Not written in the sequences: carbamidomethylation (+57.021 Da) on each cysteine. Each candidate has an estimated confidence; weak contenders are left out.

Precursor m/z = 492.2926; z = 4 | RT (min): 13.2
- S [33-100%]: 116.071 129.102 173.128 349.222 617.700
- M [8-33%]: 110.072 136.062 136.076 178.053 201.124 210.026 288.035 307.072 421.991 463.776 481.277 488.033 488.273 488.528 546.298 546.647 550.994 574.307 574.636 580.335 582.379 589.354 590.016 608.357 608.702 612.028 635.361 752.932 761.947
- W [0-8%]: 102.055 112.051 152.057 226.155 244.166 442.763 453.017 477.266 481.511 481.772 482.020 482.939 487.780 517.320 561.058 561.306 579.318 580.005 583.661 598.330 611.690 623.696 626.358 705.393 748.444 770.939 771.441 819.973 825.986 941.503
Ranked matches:
1. TVKPGAKKDTKDSRPKLP | 0.90
Mods: none
Formula: C86H152N26O26
Mass error: +2.1 ppm
Intensity explained: 41%
Bond coverage: 6 of 17
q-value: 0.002
Taxon: Homo sapiens
Residues the ladder does not order: T1-V2, G5-D12, S13-K16
Annotation: {"y1": 116.071, "y6(2+)": 349.222, "y14(2+)": 770.939, "y15(3+)": 546.647, "y16(3+)": 589.354, "b2": 201.124, "b12(2+)": 635.361, "b16(3+)": 580.005, "b17(3+)": 617.700, "y14-18(2+)": 761.947, "b12-18(2+)": 626.358, "a2": 173.128, "precursor-17(4+)": 488.033, "b16(3+) M+1": 580.335, "y14(2+) M+1": 771.441}

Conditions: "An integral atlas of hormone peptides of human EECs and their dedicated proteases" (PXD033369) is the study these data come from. The sample was prepared from Homo sapiens. Recorded for this sample: genotype: CPE knockout. No protease digestion was performed before the peptides were measured. The experiment used Orbitrap Exploris 480 as its mass spectrometer.